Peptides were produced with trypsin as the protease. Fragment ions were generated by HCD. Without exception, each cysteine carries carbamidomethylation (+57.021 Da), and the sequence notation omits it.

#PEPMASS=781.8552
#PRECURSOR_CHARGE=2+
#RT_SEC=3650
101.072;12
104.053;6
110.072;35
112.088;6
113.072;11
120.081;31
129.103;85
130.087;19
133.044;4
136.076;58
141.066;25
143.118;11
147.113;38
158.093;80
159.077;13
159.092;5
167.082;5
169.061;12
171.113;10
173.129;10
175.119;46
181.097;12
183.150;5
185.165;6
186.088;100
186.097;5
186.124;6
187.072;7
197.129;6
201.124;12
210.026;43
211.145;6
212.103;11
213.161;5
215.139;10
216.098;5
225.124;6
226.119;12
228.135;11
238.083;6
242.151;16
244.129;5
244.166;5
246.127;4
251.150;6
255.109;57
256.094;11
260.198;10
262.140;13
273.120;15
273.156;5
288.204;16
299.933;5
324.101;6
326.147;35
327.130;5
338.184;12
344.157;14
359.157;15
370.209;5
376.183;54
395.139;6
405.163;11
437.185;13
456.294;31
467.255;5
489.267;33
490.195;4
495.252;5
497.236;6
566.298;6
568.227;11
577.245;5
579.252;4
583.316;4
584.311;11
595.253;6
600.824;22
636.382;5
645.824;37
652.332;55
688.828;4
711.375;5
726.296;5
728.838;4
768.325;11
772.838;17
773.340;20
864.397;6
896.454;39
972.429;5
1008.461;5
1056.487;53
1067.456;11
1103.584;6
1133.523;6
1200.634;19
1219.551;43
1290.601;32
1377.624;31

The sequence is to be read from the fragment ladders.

A neutral mass of 1561.696 Da follows from the precursor at m/z 781.8552 with charge 2+.

y series read C-terminus first; origin at water plus a proton (19.018):
y1 147.113: +128.095 = K
y2 262.140: +115.027 = D
y3 376.183: +114.043 = N
y4 489.267: +113.084 = L/I
y5 652.332: +163.065 = Y
y7 896.454: +244.122 = a gap (could be F + P, or L/I + M, in either order)
y8 1056.487: +160.033 = C(+57.02)
y9 1219.551: +163.064 = Y
y11 1377.624: +158.073 = a gap (could be A + S, or G + T, in either order)
Gap between the last y ion and the whole peptide (MH+): 185.08 = a gap (could be A + N, or G + Q, in either order)

The b ladder begins at 1.007 (a proton) and is read from the N-terminus:
b2 186.088: +185.081 = a gap (could be A + N, or G + Q, in either order)
b3 273.120: +87.032 = S
b4 344.157: +71.037 = A

These singly charged ions give only part of the sequence: {185.081}SAYC{244.122}YLNDK. Read L as L or I.

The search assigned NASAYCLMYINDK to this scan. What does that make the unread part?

185.081 Da is NA, whose residues add up to 185.080.
244.122 Da is LM, whose residues add up to 244.125.
Its calculated mass is 1561.691 Da, and the precursor gives 1561.696.

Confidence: 0.99
Ions assigned: {"104.053": "imm(M)", "129.103": "y1-H2O+", "130.087": "y1-NH3+", "133.044": "imm(C(cam))", "136.076": "imm(Y)", "141.066": "int(AS-H2O)", "147.113": "y1+", "158.093": "a2+", "159.077": "int(AS)", "169.061": "b2-NH3+", "186.088": "b2+", "228.135": "int(IN)", "244.129": "y2-H2O+", "255.109": "b3-H2O+", "256.094": "b3-NH3+", "262.140": "y2+", "273.120": "b3+", "324.101": "int(YC)", "326.147": "b4-H2O+", "327.130": "b4-NH3+", "344.157": "b4+", "359.157": "y3-NH3+", "376.183": "y3+", "395.139": "int(AYC)", "405.163": "int(CLM)", "437.185": "int(YCL)", "489.267": "y4+", "490.195": "b5-NH3+", "568.227": "int(YCLM)", "652.332": "y5+", "773.340": "prec-NH3++", "896.454": "y7+", "1056.487": "y8+", "1219.551": "y9+", "1377.624": "y11+"}